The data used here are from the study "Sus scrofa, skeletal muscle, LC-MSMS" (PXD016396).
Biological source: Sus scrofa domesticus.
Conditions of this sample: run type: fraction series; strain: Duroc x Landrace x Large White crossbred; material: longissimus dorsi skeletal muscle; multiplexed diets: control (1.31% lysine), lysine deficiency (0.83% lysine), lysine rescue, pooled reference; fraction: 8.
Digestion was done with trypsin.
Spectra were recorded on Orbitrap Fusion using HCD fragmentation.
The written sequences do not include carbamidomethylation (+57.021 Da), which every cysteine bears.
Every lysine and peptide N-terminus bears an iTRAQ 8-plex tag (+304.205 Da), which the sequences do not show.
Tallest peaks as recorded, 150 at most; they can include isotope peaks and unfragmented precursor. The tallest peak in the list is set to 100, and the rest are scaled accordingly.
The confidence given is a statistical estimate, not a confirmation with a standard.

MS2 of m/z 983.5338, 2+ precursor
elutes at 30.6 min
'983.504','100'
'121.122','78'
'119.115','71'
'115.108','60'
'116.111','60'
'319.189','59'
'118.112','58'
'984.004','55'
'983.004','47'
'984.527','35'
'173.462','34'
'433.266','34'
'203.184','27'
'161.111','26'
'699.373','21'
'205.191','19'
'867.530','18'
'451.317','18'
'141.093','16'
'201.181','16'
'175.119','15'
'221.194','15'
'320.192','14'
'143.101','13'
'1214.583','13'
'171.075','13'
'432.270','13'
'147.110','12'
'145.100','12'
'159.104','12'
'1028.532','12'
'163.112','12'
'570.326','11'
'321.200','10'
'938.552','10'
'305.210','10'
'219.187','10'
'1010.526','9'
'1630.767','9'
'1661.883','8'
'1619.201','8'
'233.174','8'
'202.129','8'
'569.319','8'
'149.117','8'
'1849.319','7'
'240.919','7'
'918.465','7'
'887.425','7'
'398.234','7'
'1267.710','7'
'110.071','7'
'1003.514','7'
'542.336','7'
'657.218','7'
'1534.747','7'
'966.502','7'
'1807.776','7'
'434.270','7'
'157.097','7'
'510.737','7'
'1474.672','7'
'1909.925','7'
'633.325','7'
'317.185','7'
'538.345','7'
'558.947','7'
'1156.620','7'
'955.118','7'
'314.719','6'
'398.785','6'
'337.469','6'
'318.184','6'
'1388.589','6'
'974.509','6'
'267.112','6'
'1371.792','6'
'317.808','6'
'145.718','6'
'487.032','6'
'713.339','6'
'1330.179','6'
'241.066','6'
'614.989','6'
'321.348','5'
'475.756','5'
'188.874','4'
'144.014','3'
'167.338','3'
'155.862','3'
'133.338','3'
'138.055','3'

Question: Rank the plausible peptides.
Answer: QHEITDGEITSK [0.99]

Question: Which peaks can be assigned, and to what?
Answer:
| m/z | ion |
|---|---|
| 451.317 | y1 +K |
| 538.345 | y2 +S |
| 938.552 | y6 |
| 1267.710 | y9 +ITD |
| 433.266 | b1 +Q |
| 570.326 | b2 +H |
| 699.373 | b3 +E |
| 1028.532 | b6 +ITD |
| 1214.583 | b8 +GE |
| 1010.526 | b6-H2O |
| 542.336 | a2 |
| 110.071 | imm. H |
| 305.210 | intact tag |
| 115.108 | tag reporter |
| 116.111 | tag reporter |
| 118.112 | tag reporter |
| 119.115 | tag reporter |
| 121.122 | tag reporter |
| 434.270 | b1 isotope |

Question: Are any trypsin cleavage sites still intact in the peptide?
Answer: None present.

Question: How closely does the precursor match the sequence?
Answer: The error is -5.0 ppm, given a calculated m/z of 983.5387.

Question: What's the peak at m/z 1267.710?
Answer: The peak at m/z 1267.710 is y9: the last 9 residues (ITDGEITSK), charge 1+.